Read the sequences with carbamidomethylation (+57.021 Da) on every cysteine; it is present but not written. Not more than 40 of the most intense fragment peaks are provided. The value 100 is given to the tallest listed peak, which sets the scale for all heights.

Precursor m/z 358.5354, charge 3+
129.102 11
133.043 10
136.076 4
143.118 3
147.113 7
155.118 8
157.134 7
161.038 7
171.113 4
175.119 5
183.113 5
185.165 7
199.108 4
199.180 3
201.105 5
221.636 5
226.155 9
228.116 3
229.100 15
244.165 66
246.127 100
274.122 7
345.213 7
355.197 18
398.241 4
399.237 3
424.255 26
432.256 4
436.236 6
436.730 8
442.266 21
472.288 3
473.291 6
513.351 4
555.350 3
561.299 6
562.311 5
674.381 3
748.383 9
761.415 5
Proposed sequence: ALQSIEKER
Chance of being right: 90%
Modified residues: none
Formula: C45H80N14O16
Calculated mass: 1072.5877 Da
Error: -3.1 ppm
Explained intensity: 10%
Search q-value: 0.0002
Observed mass: 1072.584 Da
What each peak is: 175.12 (y1); 432.26 (y3); 561.30 (y4); 674.38 (y5); 761.42 (y6); 436.24 (y7-H2O++); 436.73 (y7-NH3++); 157.13 (a2)

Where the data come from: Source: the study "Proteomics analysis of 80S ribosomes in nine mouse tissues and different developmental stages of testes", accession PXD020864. The sample derives from Mus musculus. The sample: material: liver; time: adult; extract: 80S ribosome (monosome) proteins. Protein digestion was performed with trypsin. Setup: Orbitrap Fusion Lumos, HCD.